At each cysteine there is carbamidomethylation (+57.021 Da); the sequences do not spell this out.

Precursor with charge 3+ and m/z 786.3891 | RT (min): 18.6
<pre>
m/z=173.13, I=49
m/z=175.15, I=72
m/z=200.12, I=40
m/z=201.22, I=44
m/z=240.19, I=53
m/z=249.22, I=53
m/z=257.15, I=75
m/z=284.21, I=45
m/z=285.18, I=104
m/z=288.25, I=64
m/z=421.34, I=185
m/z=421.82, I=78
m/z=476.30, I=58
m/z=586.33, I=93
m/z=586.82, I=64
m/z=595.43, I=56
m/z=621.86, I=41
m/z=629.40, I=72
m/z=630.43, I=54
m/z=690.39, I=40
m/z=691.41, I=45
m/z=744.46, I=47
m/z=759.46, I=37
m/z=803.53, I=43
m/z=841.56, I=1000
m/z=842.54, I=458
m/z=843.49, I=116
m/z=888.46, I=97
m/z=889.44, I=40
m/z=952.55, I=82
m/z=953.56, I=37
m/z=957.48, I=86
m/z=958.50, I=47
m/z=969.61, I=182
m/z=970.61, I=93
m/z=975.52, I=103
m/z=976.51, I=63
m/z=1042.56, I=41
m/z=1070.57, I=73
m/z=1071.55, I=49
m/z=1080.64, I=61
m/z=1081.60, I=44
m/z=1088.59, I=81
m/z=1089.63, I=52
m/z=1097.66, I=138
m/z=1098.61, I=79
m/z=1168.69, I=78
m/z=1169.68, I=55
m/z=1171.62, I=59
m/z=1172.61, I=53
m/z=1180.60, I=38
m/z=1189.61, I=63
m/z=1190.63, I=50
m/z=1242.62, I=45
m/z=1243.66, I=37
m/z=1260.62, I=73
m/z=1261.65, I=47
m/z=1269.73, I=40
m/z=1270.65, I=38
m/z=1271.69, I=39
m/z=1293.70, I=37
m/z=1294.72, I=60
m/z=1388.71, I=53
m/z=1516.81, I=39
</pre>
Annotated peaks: 175.15 -> y1; 288.25 -> y2; 201.22 -> y3 2+; 629.40 -> y5; 744.46 -> y6; 841.56 -> y7; 421.34 -> y7 2+; 969.61 -> y8; 1097.66 -> y9; 1168.69 -> y10; 1269.73 -> y11; 285.18 -> b2; 759.46 -> b7; 888.46 -> b8; 975.52 -> b9; 1088.59 -> b10; 1189.61 -> b11; 595.43 -> b11 2+; 1260.62 -> b12; 1388.71 -> b13; 1516.81 -> b14; 952.55 -> y8-NH3; 1080.64 -> y9-NH3; 957.48 -> b9-H2O; 1070.57 -> b10-H2O; 1171.62 -> b11-H2O; 586.33 -> b11-H2O 2+; 1242.62 -> b12-H2O; 621.86 -> b12-H2O 2+; 257.15 -> a2; 842.54 -> y7 13C; 889.44 -> b8 13C; 953.56 -> y8-NH3 13C; 970.61 -> y8 13C; 976.51 -> b9 13C; 1081.60 -> y9-NH3 13C; 1089.63 -> b10 13C; 1098.61 -> y9 13C; 1169.68 -> y10 13C; 1190.63 -> b11 13C; 1261.65 -> b12 13C; 1270.65 -> y11 13C
Proposed peptide: FHTQTSGESLTAQQPDNNIIR
Confidence: 0.99
Calculated mass: 2356.1408 Da; Mass error: +2.0 ppm; Explained intensity: 79%; Backbone bonds with an ion: 14 of 20; From protein: Methylmalonyl-CoA mutase, large subunit (Nmar_0954, A9A2D9); Protein positions: 302-322; Organism: Nitrosopumilus maritimus

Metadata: The sample analysed here came from Nitrosopumilus maritimus SCM1. Experimental condition: strain: SCM1; material: whole cells; medium: trace metal clean medium with 1 mM ammonia. Cleavage enzyme: trypsin. The data come from Orbitrap Fusion. Fragments were measured at unit resolution, so match them within 0.5 m/z.